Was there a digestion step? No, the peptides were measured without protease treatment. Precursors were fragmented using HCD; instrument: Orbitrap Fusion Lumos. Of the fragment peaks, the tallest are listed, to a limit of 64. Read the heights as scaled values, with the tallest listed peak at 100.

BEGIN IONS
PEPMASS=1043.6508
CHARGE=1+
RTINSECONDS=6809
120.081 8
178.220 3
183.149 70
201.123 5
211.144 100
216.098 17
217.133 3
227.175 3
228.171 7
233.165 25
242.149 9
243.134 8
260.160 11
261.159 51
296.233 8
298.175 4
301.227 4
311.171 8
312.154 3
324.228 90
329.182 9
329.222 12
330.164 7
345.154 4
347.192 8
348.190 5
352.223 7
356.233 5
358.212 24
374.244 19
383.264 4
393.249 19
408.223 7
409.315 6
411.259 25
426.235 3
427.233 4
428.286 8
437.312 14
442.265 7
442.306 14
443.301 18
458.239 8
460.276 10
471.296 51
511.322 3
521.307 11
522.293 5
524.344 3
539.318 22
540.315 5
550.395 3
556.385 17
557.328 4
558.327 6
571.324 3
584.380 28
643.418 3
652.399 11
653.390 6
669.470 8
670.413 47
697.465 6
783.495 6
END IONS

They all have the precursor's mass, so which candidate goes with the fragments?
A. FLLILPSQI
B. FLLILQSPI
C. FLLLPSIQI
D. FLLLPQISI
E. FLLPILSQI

Answer: E, FLLPILSQI. b and y ions that find a matching peak: 8 for A, 5 for B, 8 for C, 7 for D and 10 for E.

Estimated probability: 99%
Annotated peaks:
- imm F, 120.081
- a2, 233.165
- y2-H2O, 242.149
- y2, 260.160
- b2, 261.159
- LLP internal, 324.228
- y3-H2O, 329.182
- y3, 347.192
- b3, 374.244
- PILS internal, 411.259
- LLPI internal, 437.312
- y4-H2O, 442.265
- a4, 443.301
- y4, 460.276
- b4, 471.296
- PILSQ internal, 539.318
- a5, 556.385
- b5, 584.380
- y6-H2O, 652.399
- y6-NH3, 653.390
- a6, 669.470
- y6, 670.413
- b6, 697.465
- y7, 783.495